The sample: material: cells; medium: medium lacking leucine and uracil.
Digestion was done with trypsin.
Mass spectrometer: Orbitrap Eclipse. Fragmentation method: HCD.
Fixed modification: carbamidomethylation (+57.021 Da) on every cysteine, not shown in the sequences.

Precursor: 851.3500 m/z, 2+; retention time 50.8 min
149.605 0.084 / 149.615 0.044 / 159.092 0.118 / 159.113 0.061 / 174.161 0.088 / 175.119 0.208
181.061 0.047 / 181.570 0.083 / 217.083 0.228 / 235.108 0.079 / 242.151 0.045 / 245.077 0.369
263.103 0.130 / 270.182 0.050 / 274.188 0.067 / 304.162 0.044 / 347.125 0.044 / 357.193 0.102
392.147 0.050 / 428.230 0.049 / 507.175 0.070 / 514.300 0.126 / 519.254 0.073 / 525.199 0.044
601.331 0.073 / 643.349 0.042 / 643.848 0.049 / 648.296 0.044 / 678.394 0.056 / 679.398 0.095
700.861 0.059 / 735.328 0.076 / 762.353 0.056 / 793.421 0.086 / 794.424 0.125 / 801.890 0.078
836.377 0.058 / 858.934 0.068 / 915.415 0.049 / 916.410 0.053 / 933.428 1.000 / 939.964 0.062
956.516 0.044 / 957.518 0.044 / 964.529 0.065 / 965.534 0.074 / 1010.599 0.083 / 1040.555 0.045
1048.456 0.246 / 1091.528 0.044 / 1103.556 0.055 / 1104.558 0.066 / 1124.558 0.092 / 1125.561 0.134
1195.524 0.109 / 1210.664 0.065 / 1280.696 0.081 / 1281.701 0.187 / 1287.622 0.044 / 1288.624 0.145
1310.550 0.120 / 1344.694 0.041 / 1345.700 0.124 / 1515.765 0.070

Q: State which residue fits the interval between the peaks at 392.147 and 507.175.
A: The interval measures 115.028 and matches aspartate (D), residue mass 115.027.

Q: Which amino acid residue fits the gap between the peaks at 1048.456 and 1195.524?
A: gap=147.068; residue=phenylalanine (F); residue mass=147.068

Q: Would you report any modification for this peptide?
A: Modifications to report: none.

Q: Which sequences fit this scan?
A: DEFDFDPTSETNER
Est. probability: 0.99

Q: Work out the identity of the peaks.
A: 175.12 -> y(1), 304.16 -> y(2), 519.25 -> y(4), 648.30 -> y(5), 735.33 -> y(6), 836.38 -> y(7), 933.43 -> y(8), 1048.46 -> y(9), 1195.52 -> y(10), 1310.55 -> y(11), 245.08 -> b(2), 392.15 -> b(3), 507.18 -> b(4), 915.42 -> y(8)-H2O, 916.41 -> y(8)-NH3, 217.08 -> a(2), 235.11 -> int. FD-CO, 263.10 -> int. FD, 525.20 -> int. FDFD

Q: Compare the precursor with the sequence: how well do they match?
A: Calculation gives m/z 851.3474, hence an error of +3.1 ppm.

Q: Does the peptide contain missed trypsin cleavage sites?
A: No site was missed.